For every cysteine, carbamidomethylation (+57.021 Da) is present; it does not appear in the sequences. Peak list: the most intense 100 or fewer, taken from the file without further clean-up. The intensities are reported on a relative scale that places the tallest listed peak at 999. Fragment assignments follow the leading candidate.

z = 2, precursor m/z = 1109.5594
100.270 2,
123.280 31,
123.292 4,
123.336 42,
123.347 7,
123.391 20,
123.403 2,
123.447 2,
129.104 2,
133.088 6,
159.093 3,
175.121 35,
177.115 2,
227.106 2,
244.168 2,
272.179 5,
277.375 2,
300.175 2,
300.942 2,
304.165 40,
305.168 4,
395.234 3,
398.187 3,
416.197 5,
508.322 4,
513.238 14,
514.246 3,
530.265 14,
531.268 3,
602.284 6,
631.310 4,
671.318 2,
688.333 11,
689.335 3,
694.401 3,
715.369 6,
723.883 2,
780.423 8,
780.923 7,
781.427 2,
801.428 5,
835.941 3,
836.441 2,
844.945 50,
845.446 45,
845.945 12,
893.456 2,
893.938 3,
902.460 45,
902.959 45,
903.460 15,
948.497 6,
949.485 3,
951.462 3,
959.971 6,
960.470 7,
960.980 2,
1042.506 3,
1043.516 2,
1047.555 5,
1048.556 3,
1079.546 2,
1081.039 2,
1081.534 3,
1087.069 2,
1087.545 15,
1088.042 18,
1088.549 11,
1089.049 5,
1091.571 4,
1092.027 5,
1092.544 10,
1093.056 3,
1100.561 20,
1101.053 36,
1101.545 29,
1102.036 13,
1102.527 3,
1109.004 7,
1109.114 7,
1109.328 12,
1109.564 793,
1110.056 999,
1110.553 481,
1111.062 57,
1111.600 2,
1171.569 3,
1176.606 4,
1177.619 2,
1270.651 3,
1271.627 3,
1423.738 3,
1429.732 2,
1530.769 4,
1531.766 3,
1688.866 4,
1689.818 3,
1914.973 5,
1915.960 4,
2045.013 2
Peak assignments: {"175.12": "y1 +R", "304.17": "y2 +E", "530.27": "y4 +PE", "631.31": "y5 +T", "688.33": "y6 +G", "801.43": "y7 +L", "948.50": "y8 +F", "1047.56": "y9 +V", "1176.61": "y10 +E", "723.88": "y12++ +NR", "780.42": "y13++ +I", "1688.87": "y14 +E", "844.95": "y14++", "902.46": "y15++ +D", "959.97": "y16++ +D", "300.18": "b2 +WL", "1042.51": "b8", "1171.57": "b9 +E", "1530.77": "b12 +VFL", "893.46": "b15++ +GTP", "1914.97": "b16 +E", "513.24": "y4-NH3", "671.32": "y6-NH3", "1429.73": "y12-NH3", "715.37": "y12-NH3++", "835.94": "y14-H2O++", "893.94": "y15-NH3++", "951.46": "y16-NH3++", "272.18": "a2", "1100.56": "prec-H2O++", "1101.05": "prec-NH3++", "1109.56": "prec++", "227.11": "internal PE", "159.09": "imm W", "305.17": "y2 isotope", "514.25": "y4-NH3 isotope", "531.27": "y4 isotope", "689.34": "y6 isotope", "780.92": "y13++ isotope", "781.43": "y13++ 2nd isotope", "836.44": "y14-H2O++ isotope", "845.45": "y14++ isotope", "845.95": "y14++ 2nd isotope", "902.96": "y15++ isotope", "903.46": "y15++ 2nd isotope", "960.47": "y16++ isotope", "960.98": "y16++ 2nd isotope", "1043.52": "b8 isotope", "1048.56": "y9 isotope", "1101.55": "prec-NH3++ isotope", "1177.62": "y10 isotope", "1531.77": "b12 isotope"}
ID: WLDDEINREVFLGTPEER - 99%
Formula: C98H148N26O33; Theoretical neutral mass: 2217.0702 Da; Explained intensity: 42%; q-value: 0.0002; Protein's organism: Carnobacterium divergens; Measured neutral mass: 2217.104 Da; Stretches of unproven order: W1-L2, N7-R8

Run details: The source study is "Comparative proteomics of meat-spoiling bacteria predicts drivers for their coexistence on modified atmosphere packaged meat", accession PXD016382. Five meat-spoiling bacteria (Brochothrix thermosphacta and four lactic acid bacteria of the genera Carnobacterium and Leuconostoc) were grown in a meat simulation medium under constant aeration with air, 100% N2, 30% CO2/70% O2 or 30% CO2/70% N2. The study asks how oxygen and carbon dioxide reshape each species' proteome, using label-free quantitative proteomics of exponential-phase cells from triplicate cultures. Experimental condition: material: bacterial cells; medium: meat simulation medium; time: exponential growth phase. Protease: trypsin. Spectra were acquired by HCD fragmentation; the instrument was Q Exactive HF-X.